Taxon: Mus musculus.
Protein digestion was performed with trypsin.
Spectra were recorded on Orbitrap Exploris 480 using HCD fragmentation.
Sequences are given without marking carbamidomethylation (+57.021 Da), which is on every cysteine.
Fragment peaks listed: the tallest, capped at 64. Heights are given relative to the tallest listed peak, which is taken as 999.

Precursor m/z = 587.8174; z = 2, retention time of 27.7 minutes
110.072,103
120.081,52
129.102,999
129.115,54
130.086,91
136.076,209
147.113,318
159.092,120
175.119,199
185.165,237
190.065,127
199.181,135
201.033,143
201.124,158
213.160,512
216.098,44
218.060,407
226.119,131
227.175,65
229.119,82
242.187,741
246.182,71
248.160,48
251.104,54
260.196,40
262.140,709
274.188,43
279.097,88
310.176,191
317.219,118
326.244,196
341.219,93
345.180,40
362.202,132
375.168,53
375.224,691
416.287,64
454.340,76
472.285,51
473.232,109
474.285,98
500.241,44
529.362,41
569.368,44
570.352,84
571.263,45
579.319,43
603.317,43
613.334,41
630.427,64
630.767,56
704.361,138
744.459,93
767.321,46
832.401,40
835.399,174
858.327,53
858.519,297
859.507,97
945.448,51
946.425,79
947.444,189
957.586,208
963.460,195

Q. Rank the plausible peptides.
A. GCVNNTIVAVK
Estimated probability: 99%

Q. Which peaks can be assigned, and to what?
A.
y1+: 147.113
y2+: 246.182
y3+: 317.219
y4+: 416.287
y5+: 529.362
y6+: 630.427
y7+: 744.459
y8+: 858.519
y9+: 957.586
b2+: 218.060
y1-H2O+: 129.102
y1-NH3+: 130.086
a2+: 190.065
Another precursor seems to contribute: IVQMTEAEVR, 2+, precursor 588.31. Ions: y1+ 175.119, b2+ 213.160, y2+ 274.188, b3+ 341.219, y6+ 704.361, y7+ 835.399, y8+ 963.460